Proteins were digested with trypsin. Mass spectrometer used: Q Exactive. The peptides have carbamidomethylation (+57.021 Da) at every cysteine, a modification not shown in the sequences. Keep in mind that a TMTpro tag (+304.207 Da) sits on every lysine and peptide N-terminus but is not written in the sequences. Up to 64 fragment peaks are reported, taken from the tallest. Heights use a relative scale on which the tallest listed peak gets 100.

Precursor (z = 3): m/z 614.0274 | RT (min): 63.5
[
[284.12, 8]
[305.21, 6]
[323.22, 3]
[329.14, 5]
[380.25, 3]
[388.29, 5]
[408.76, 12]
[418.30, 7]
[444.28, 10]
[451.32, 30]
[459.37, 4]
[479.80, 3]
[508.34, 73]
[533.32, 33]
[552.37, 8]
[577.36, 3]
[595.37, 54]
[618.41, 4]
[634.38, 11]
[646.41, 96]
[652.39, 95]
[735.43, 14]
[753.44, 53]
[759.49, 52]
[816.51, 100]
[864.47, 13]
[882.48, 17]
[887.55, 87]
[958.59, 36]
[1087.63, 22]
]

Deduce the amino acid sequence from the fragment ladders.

Charge 3+ and m/z 614.0274 put the neutral mass of the precursor at 1839.060 Da.

y ions in order from the C-terminus, measured from water plus a proton (19.018):
y1 451.32: +432.30 = K(+304.21)
y2 508.34: +57.02 = G
y3 595.37: +87.03 = S
y4 652.39: +57.02 = G
y5 753.44: +101.05 = T
y6 882.48: +129.04 = E
Difference between MH+ and the last y ion: 957.59 = a stretch that the mass alone does not identify

Reading from the N-terminal end, the b series starts at a proton (1.007):
b1 418.30: +417.29 = L/I with the terminal +304.21
b2 533.32: +115.02 = D
b3 646.41: +113.09 = L/I
b4 759.49: +113.08 = L/I
b5 816.51: +57.02 = G
b6 887.55: +71.04 = A
b7 958.59: +71.04 = A
b8 1087.63: +129.04 = E

LDILGAAETGSGK matches; calculated mass 1839.060 Da. These steps cannot tell L from I.

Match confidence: 0.99
Labelled peaks: 451.32 y1 +K | 508.34 y2 +G | 595.37 y3 +S | 652.39 y4 +G | 753.44 y5 +T | 882.48 y6 +E | 418.30 b1 +L | 533.32 b2 +D | 646.41 b3 +I | 759.49 b4 +L | 816.51 b5 +G | 887.55 b6 +A | 958.59 b7 +A | 1087.63 b8 +E | 577.36 y3-18 | 634.38 y4-18 | 735.43 y5-18 | 864.47 y6-18 | 618.41 a3 | 329.14 int(GAAE) | 305.21 whole tag